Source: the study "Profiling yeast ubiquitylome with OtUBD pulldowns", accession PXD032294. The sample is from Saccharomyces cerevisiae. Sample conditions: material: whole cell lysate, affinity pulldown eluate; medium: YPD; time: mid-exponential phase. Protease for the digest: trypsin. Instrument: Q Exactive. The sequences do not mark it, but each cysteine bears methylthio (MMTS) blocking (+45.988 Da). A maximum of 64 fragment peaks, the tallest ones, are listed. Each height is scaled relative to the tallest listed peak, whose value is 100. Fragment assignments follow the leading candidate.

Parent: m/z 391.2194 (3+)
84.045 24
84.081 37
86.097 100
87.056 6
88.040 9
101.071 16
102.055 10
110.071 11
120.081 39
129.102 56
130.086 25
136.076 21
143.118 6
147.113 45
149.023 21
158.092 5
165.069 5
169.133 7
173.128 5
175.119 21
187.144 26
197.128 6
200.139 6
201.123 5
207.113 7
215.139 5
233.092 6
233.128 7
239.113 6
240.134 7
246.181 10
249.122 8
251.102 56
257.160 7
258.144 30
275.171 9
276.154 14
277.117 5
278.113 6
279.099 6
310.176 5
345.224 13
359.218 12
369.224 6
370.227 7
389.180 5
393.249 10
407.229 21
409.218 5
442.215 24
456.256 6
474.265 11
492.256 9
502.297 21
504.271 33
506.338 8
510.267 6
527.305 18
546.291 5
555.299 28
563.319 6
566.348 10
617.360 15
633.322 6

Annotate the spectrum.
[(147.113, "y1"), (276.154, "y2"), (504.271, "y4"), (617.360, "y5"), (442.215, "b4"), (555.299, "b5"), (129.102, "y1-H2O"), (130.086, "y1-NH3"), (258.144, "y2-H2O"), (87.056, "a1"), (527.305, "a5"), (84.045, "immonium E-H2O"), (84.081, "immonium K-NH3"), (86.097, "immonium L/I"), (88.040, "immonium D"), (102.055, "immonium E")]

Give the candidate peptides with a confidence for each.
NRGNILLDEK [0.98]

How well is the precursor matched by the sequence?
Against the calculated m/z of 391.2192, the error is +0.6 ppm.

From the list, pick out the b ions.
b4 and b5.